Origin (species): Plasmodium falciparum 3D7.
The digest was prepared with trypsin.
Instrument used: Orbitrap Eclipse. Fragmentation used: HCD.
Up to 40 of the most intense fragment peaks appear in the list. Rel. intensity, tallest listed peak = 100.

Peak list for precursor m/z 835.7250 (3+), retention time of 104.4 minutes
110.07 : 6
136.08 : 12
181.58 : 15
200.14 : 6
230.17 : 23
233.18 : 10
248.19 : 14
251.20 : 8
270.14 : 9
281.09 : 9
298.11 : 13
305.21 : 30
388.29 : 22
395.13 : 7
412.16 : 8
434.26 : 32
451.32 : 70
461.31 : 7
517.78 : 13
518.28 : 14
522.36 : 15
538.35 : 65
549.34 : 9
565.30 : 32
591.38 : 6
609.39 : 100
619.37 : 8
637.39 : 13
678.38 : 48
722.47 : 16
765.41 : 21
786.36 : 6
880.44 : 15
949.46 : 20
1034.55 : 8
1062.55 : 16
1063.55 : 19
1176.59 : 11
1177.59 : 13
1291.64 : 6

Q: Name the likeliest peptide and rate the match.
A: [+304.2071]-EMLSDS[+79.9663]LNNS[+79.9663]NNIASK[+304.2071]
Conf.: 0.99

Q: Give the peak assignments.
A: int(S[+79.9663]L) = 281.09; cleaved tag = 305.21; int(S[+79.9663]LN) = 395.13; b1 = 434.26; y1 = 451.32; y2 = 538.35; b2 = 565.30; y3-H2O = 591.38; y3 = 609.39; b3 = 678.38; y4 = 722.47; b4 = 765.41; b5 = 880.44; b6-H3PO4 = 949.46; b7-H3PO4 = 1062.55; b7-H3PO4 isotope = 1063.55; b8-H3PO4 = 1176.59; b8-H3PO4 isotope = 1177.59